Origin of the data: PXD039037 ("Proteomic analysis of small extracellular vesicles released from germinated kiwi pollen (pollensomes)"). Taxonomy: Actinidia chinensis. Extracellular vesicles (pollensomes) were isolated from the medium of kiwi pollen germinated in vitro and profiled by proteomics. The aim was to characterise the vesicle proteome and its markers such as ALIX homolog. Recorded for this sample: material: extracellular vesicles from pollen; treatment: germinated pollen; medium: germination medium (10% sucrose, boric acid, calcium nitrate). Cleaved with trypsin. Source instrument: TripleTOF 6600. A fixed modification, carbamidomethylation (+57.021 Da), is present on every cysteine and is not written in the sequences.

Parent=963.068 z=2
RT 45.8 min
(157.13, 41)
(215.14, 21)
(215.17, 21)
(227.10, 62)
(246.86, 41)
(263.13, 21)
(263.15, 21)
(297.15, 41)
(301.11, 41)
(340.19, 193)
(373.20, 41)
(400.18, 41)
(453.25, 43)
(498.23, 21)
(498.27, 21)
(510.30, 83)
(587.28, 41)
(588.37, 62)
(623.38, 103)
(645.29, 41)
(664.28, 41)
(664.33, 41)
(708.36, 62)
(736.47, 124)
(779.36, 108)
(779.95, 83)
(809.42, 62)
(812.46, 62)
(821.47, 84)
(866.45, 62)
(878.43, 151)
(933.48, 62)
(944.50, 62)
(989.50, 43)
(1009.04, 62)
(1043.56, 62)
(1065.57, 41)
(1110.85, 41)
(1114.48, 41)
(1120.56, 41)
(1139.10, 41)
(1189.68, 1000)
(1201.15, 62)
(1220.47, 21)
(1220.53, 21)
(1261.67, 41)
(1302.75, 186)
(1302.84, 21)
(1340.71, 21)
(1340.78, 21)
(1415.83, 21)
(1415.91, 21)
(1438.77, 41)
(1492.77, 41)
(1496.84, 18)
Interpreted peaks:
y5 588.37
y7 866.45
y10 1189.68
y11 1302.75
y12 1415.83
y14++ 821.47
b5 510.30
b6 623.38
b7 736.47
y14-H2O++ 812.46
int TI 215.14
int PE 227.10
int LPE 340.19
ID: GLLPELLPLLYDQTIVK 0.90
Modified residues: none
Molecular formula: C92H153N19O25
Calculated mass: 1924.1285 Da
Cleavages seen: 6 of 16
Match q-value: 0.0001